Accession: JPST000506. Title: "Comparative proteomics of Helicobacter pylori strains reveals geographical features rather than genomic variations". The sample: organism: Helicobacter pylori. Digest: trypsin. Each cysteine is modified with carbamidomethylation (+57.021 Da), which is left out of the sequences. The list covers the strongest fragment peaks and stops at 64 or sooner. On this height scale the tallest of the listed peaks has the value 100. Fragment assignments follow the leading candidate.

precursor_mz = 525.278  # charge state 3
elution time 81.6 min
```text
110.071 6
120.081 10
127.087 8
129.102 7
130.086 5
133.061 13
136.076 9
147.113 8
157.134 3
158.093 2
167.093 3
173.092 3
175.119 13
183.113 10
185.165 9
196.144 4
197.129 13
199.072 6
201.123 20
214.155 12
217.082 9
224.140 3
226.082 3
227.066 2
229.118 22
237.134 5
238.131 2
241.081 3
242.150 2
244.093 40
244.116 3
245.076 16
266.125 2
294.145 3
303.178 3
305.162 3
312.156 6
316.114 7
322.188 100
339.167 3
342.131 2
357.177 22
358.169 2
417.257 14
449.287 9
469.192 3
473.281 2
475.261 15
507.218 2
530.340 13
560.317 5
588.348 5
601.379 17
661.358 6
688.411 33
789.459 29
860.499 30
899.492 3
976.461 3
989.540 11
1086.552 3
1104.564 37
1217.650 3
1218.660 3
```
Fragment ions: 1104.564 y10 | 688.411 y6 | 860.499 y8 | 789.459 y7 | 357.177 b3 | 229.118 b2 | 201.123 a2 | 601.379 y5 | 417.257 y3 | 530.340 y4 | 989.540 y9 | 147.113 y1 | 129.102 y1-H2O | 316.114 internal-DEA | 130.086 y1-NH3 | 1218.660 y11 iso1 | 1217.650 y11 | 1086.552 y10-H2O | 339.167 b3-H2O
Candidate sequences: {"IDQLDEATSAINRK": "99%"}
PTMs: none
Elemental formula: C65H112N20O25
Monoisotopic mass: 1572.8107 Da
Explained intensity: 43%
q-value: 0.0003
Protein match: CagA (cagA, Q7X4I6)
Location: 218-231
Organism: Helicobacter pylori
Neutral mass: 1572.812 Da